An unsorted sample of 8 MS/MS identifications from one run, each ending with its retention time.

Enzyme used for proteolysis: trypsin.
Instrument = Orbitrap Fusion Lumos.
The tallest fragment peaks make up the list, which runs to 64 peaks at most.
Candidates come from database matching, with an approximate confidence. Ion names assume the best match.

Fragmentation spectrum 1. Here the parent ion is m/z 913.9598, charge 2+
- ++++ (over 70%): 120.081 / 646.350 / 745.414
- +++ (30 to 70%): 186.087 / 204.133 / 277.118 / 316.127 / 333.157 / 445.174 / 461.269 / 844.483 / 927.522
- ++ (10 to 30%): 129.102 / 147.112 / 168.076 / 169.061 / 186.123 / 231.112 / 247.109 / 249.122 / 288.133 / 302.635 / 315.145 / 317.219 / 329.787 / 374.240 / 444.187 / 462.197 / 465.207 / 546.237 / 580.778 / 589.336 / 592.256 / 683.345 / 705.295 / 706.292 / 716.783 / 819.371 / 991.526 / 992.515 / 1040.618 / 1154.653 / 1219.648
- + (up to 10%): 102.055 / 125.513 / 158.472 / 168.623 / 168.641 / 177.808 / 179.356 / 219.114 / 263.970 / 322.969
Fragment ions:
| m/z | ion |
|---|---|
| 102.06 | immonium E |
| 120.08 | immonium F |
| 129.10 | y1-H2O |
| 147.11 | y1 |
| 168.08 | b2-H2O |
| 169.06 | b2-NH3 |
| 186.09 | b2 |
| 186.12 | y2-H2O |
| 204.13 | y2 |
| 219.11 | internal M(ox)V-CO |
| 247.11 | internal M(ox)V |
| 249.12 | internal FE-CO |
| 277.12 | internal FE |
| 315.15 | b3-H2O |
| 316.13 | b3-NH3 |
| 317.22 | y3 |
| 333.16 | b3 |
| 374.24 | y4 |
| 444.19 | b4-H2O |
| 445.17 | b4-NH3 |
| 461.27 | y5 |
| 462.20 | b4 |
| 589.34 | y6 |
| 646.35 | y7 |
| 705.30 | b6-H2O |
| 706.29 | b6-NH3 |
| 745.41 | y8 |
| 819.37 | b7-NH3 |
| 844.48 | y9 |
| 927.52 | y10-CH4SO |
| 991.53 | y10 |
| 1154.65 | y12-CH4SO |
Proposed sequence: QGFEFNIM(ox)VVGQSGLGK (high, 99%)
Eluted at 13.9 min

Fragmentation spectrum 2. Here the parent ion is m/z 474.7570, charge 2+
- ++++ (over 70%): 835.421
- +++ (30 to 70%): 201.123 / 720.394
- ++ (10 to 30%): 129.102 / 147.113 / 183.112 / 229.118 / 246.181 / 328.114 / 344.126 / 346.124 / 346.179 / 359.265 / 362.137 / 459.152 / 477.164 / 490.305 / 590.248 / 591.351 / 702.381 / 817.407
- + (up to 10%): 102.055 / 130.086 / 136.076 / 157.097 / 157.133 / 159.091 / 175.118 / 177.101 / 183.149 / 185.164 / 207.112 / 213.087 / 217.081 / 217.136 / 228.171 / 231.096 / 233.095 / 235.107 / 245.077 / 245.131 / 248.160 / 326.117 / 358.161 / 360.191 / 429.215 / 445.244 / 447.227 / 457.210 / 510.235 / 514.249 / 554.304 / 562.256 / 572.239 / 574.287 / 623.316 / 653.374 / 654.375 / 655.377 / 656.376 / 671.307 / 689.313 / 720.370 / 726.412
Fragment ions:
| m/z | ion |
|---|---|
| 102.06 | immonium E |
| 129.10 | y1-H2O |
| 130.09 | y1-NH3 |
| 147.11 | y1 |
| 201.12 | a2 |
| 213.09 | internal ET-H2O |
| 217.08 | internal DE-CO |
| 217.14 | internal ML-CO |
| 228.17 | y2-H2O |
| 229.12 | b2 |
| 231.10 | internal ET |
| 233.10 | internal TM |
| 245.08 | internal DE |
| 245.13 | internal ML |
| 246.18 | y2 |
| 328.11 | internal DET-H2O |
| 344.13 | internal ETM-H2O |
| 346.12 | internal DET |
| 346.18 | internal TML |
| 358.16 | b3 |
| 359.27 | y3 |
| 362.14 | internal ETM |
| 445.24 | internal TMLV |
| 477.16 | internal DETM |
| 490.31 | y4 |
| 562.26 | a5 |
| 572.24 | b5-H2O |
| 590.25 | b5 |
| 591.35 | y5 |
| 702.38 | y6-H2O |
| 720.39 | y6 |
| 817.41 | y7-H2O |
| 835.42 | y7 |
Proposed sequence: LDETMLVK (high, 99%)
Eluted at 8.9 min

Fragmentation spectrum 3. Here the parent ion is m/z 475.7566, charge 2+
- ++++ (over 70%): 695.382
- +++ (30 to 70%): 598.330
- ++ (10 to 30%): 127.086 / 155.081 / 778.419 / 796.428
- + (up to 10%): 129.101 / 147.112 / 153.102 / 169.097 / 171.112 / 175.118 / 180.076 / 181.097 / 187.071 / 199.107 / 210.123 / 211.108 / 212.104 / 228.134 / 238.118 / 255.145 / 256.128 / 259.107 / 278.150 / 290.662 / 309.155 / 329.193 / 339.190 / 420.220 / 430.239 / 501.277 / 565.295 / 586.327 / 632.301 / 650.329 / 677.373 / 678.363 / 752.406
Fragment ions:
| m/z | ion |
|---|---|
| 127.09 | a2 |
| 155.08 | b2 |
| 169.10 | internal PA |
| 171.11 | internal PT-CO |
| 175.12 | y1 |
| 181.10 | internal PT-H2O |
| 199.11 | internal PT |
| 228.13 | a3 |
| 238.12 | b3-H2O |
| 255.15 | y2-NH3 |
| 256.13 | b3 |
| 290.66 | y6-H2O^2 |
| 329.19 | y3 |
| 339.19 | y7-H2O^2 |
| 430.24 | y4 |
| 501.28 | y5 |
| 565.30 | internal PTPPAT |
| 598.33 | y6 |
| 677.37 | y7-H2O |
| 695.38 | y7 |
| 778.42 | y8-H2O |
| 796.43 | y8 |
Proposed sequence: GPTPPATGPR (high, 99%)
Eluted at 3.8 min

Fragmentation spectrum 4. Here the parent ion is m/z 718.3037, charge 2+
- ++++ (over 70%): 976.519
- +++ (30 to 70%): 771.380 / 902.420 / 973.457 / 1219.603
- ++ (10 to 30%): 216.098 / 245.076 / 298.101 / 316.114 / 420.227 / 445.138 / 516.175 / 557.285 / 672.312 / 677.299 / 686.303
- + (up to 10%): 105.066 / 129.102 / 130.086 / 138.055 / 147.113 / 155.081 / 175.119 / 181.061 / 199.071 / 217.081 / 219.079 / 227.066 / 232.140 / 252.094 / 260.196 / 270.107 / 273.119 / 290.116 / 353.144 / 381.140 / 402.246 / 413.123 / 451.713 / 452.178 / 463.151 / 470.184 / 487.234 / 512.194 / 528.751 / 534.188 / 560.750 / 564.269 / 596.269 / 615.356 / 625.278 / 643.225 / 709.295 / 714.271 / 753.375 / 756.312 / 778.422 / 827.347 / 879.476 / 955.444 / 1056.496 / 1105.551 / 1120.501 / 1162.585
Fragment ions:
| m/z | ion |
|---|---|
| 129.10 | y1-H2O |
| 130.09 | y1-NH3 |
| 147.11 | y1 |
| 217.08 | a2 |
| 219.08 | internal AM(ox) |
| 227.07 | b2-H2O |
| 245.08 | b2 |
| 260.20 | y2 |
| 290.12 | internal AM(ox)A |
| 298.10 | b3-H2O |
| 316.11 | b3 |
| 413.12 | internal DHC(cam) |
| 420.23 | y3 |
| 445.14 | b4-H2O |
| 451.71 | y7^2 |
| 463.15 | b4 |
| 470.18 | b5-CH4SO |
| 487.23 | y8^2 |
| 512.19 | internal VDHC(cam) |
| 516.18 | b5-H2O |
| 528.75 | y9-CH4SO^2 |
| 534.19 | b5 |
| 557.29 | y4 |
| 560.75 | y9^2 |
| 564.27 | y10-CH4SO^2 |
| 596.27 | y10^2 |
| 672.31 | y5 |
| 686.30 | parent-CH4SO^2 |
| 709.30 | parent-H2O^2 |
| 753.38 | y6-H2O |
| 771.38 | y6 |
| 902.42 | y7 |
| 955.44 | y8-H2O |
| 973.46 | y8 |
| 1056.50 | y9-CH4SO |
| 1120.50 | y9 |
Proposed sequence: EDAM(ox)AMVDHC(cam)LK (high, 99%)
Eluted at 6.9 min

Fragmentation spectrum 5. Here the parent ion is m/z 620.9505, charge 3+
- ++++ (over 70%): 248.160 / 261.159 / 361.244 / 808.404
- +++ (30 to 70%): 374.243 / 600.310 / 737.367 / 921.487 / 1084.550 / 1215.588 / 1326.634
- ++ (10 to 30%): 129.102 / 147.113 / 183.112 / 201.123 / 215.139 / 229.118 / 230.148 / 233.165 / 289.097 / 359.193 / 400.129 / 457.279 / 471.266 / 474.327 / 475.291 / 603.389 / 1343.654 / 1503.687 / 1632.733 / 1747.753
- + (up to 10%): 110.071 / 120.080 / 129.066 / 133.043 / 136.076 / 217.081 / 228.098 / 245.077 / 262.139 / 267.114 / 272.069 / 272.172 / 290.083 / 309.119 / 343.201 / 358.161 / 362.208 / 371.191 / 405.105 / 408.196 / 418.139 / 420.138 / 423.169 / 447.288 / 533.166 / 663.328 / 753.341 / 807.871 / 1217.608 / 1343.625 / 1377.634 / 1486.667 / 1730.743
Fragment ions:
| m/z | ion |
|---|---|
| 110.07 | immonium H |
| 133.04 | immonium C(cam) |
| 136.08 | immonium Y |
| 201.12 | a2 |
| 217.08 | internal DE-CO |
| 229.12 | b2 |
| 245.08 | internal DE |
| 272.07 | internal EC(cam)-H2O |
| 272.17 | y2 |
| 289.10 | internal C(cam)Q |
| 290.08 | internal EC(cam) |
| 358.16 | b3 |
| 400.13 | internal EC(cam)Q-H2O |
| 405.11 | internal DEC(cam) |
| 408.20 | internal MYL |
| 418.14 | internal EC(cam)Q |
| 420.14 | internal C(cam)QM |
| 423.17 | internal QMY |
| 471.27 | y4 |
| 533.17 | internal DEC(cam)Q |
| 600.31 | y5 |
| 663.33 | y11-H2O^2 |
| 737.37 | y6 |
| 807.87 | y13-H2O^2 |
| 808.40 | y7 |
| 921.49 | y8 |
| 1084.55 | y9 |
| 1215.59 | y10 |
| 1326.63 | y11-NH3 |
| 1343.65 | y11 |
| 1486.67 | y12-NH3 |
| 1503.69 | y12 |
| 1632.73 | y13 |
| 1730.74 | y14-NH3 |
| 1747.75 | y14 |
Proposed sequence: LDEC(cam)QMYLAHEQAPR (high, 99%)
Eluted at 7.6 min

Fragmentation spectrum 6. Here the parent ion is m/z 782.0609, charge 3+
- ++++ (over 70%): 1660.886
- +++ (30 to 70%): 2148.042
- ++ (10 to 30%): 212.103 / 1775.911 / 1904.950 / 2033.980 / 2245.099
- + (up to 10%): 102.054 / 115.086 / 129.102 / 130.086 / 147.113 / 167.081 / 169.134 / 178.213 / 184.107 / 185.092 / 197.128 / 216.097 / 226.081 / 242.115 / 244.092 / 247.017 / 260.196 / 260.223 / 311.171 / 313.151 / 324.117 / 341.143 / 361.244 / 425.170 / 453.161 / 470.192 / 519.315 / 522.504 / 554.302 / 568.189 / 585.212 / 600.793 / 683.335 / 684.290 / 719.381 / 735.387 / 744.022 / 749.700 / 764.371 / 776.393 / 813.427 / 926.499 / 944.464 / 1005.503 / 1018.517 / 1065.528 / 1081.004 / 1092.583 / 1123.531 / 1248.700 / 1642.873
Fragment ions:
| m/z | ion |
|---|---|
| 102.05 | immonium E |
| 129.10 | y1-H2O |
| 130.09 | y1-NH3 |
| 147.11 | y1 |
| 167.08 | internal PS-H2O |
| 169.13 | a2 |
| 184.11 | internal PN-CO |
| 185.09 | internal PS |
| 197.13 | b2 |
| 212.10 | internal PN |
| 216.10 | internal NE-CO |
| 226.08 | internal NE-H2O |
| 244.09 | internal NE |
| 260.20 | y2 |
| 311.17 | b3 |
| 341.14 | internal PNE |
| 361.24 | y3 |
| 519.32 | y5 |
| 585.21 | internal PNEED |
| 684.29 | b6 |
| 735.39 | y7 |
| 776.39 | parent-NH3^3 |
| 944.46 | y17-NH3^2 |
| 1065.53 | y19-H2O^2 |
| 1092.58 | y10 |
| 1248.70 | y11 |
| 1642.87 | y15-H2O |
| 1660.89 | y15 |
| 1775.91 | y16 |
| 1904.95 | y17 |
| 2033.98 | y18 |
| 2148.04 | y19 |
| 2245.10 | y20 |
Proposed sequence: VPNEEDPSLDRPFISEGTTLK (high, 99%)
Eluted at 10.5 min

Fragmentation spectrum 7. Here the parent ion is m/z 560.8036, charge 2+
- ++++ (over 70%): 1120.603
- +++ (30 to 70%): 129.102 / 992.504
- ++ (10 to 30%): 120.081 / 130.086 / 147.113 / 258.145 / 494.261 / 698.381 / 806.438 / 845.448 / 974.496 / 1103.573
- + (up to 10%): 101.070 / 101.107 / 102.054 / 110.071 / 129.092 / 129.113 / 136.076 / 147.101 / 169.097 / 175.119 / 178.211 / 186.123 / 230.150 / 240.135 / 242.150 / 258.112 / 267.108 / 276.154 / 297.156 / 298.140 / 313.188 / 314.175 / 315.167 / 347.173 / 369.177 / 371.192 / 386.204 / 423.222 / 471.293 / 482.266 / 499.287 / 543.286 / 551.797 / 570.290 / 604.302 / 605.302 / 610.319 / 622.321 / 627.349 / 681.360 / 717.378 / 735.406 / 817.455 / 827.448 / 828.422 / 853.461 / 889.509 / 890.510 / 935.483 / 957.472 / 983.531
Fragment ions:
| m/z | ion |
|---|---|
| 101.07 | immonium Q |
| 101.11 | a1 |
| 102.05 | immonium E |
| 120.08 | immonium F |
| 129.10 | y1-H2O |
| 130.09 | y1-NH3 |
| 147.11 | y1 |
| 169.10 | b2-NH3 |
| 186.12 | b2 |
| 242.15 | internal LQ |
| 258.15 | y2-H2O |
| 276.15 | y2 |
| 297.16 | b3-H2O |
| 298.14 | b3-NH3 |
| 313.19 | internal ALQ |
| 314.18 | b6^2 |
| 315.17 | b3 |
| 347.17 | internal QAF |
| 369.18 | b4-NH3 |
| 371.19 | internal GEAL |
| 386.20 | b4 |
| 423.22 | y3 |
| 471.29 | a5 |
| 482.27 | b5-NH3 |
| 494.26 | y4 |
| 499.29 | b5 |
| 551.80 | parent-H2O^2 |
| 604.30 | y5-H2O |
| 605.30 | y5-NH3 |
| 610.32 | b6-NH3 |
| 622.32 | y5 |
| 627.35 | b6 |
| 681.36 | b7-NH3 |
| 698.38 | b7 |
| 735.41 | y6 |
| 806.44 | y7 |
| 817.46 | a8 |
| 827.45 | b8-H2O |
| 828.42 | b8-NH3 |
| 845.45 | b8 |
| 935.48 | y8 |
| 957.47 | b9-NH3 |
| 974.50 | b9 |
| 992.50 | y9 |
| 1120.60 | parent |
Proposed sequence: KGEALQAFEK (high, 99%)
Eluted at 5.5 min

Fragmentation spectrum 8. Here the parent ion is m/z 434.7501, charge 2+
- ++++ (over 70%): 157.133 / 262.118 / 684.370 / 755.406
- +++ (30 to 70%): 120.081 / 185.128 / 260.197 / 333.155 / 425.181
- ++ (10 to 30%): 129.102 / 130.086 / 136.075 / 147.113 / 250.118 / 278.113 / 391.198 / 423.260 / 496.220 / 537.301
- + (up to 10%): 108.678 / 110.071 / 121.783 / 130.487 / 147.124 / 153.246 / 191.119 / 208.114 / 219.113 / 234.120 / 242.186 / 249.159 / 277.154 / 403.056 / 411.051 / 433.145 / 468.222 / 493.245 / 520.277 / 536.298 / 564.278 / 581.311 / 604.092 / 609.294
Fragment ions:
| m/z | ion |
|---|---|
| 120.08 | immonium F |
| 129.10 | y1-H2O |
| 130.09 | y1-NH3 |
| 136.08 | immonium Y |
| 147.11 | y1 |
| 157.13 | a2 |
| 185.13 | b2 |
| 191.12 | internal AF-CO |
| 219.11 | internal AF |
| 242.19 | y2-H2O |
| 249.16 | internal YL-CO |
| 250.12 | internal NY-CO |
| 260.20 | y2 |
| 262.12 | internal FN |
| 277.15 | internal YL |
| 278.11 | internal NY |
| 333.16 | internal AFN |
| 391.20 | internal NYL |
| 423.26 | y3 |
| 425.18 | internal FNY |
| 496.22 | internal AFNY |
| 520.28 | y4-NH3 |
| 537.30 | y4 |
| 581.31 | a5 |
| 609.29 | b5 |
| 684.37 | y5 |
| 755.41 | y6 |
Proposed sequence: LAFNYLK (high, 99%)
Eluted at 9.9 min